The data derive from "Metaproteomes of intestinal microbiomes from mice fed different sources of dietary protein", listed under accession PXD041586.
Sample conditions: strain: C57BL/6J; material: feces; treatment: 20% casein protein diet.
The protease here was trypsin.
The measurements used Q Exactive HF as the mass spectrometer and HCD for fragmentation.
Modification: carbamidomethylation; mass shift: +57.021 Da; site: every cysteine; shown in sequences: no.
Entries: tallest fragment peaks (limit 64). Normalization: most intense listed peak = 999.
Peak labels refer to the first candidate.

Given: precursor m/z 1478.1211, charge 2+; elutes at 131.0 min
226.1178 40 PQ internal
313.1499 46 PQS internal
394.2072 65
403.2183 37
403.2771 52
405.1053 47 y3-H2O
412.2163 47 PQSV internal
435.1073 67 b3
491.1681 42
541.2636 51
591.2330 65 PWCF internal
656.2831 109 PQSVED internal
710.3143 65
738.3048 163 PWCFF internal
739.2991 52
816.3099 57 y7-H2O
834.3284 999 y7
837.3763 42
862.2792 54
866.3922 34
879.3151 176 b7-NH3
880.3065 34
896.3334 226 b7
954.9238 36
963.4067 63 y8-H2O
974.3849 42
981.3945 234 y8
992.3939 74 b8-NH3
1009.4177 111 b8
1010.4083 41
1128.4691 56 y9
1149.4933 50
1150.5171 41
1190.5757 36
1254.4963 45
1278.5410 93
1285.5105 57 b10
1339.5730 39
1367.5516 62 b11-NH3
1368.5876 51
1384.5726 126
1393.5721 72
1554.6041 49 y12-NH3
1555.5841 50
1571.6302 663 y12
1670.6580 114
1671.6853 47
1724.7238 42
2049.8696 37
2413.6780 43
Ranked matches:
#1 NCCFSNLIFEVPWCFFPQSVEDC	0.90
PTMs: only the fixed ones; Chemical formula: C132H183N31O39S4; Theoretical neutral mass: 2954.2172 Da; Error: +3.5 ppm; Intensity explained: 69%; Bonds covered: 8 of 22; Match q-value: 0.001; Source protein: Trefoil factor 2 (Tff2, Q03404); Protein positions: 105-127; Termini: one end was not made by the enzyme; Stretches of unproven order: N1-C3, F4-L7, F9-E10, P12-C14, P17-C23